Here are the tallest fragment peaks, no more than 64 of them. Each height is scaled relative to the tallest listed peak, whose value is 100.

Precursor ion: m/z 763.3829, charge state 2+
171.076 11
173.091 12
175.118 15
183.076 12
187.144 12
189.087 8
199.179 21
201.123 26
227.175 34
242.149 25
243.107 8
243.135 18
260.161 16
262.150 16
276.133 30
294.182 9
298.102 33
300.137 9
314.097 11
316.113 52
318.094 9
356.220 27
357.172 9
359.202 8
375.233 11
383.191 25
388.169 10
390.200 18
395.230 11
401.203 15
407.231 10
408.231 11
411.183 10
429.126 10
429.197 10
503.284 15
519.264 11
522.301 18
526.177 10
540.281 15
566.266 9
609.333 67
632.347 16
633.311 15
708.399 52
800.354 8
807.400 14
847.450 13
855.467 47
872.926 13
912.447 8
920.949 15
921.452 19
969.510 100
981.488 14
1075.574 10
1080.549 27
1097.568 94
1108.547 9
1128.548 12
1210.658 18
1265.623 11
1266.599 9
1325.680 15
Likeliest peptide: EADIQNFVSFISR - 99%
Molecular formula: C68H104N18O22
Theoretical neutral mass: 1524.7573 Da
Precursor error: -3.9 ppm
Share of listed intensity explained: 56%
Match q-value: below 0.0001
Measured neutral mass: 1524.751 Da
Interpreted peaks:
a2: 173.091
y1: 175.118
b2-H2O: 183.076
int(IS): 201.123
int(IQ): 242.149
int(QN): 243.107
y2: 262.150
b3-H2O: 298.102
b3: 316.113
y3: 375.233
a4: 401.203
b4-H2O: 411.183
b4: 429.197
y4: 522.301
y9-H2O 2+: 540.281
y5: 609.333
y6: 708.399
b7-H2O: 800.354
y7: 855.467
y8: 969.510
y9-NH3: 1080.549
y9: 1097.568
y10: 1210.658
y11: 1325.680

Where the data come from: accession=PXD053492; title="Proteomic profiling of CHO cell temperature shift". Sampled organism(s): Cricetulus griseus. Protease for the digest: trypsin. The mass spectrometer used was Orbitrap Eclipse, with HCD as the fragmentation method.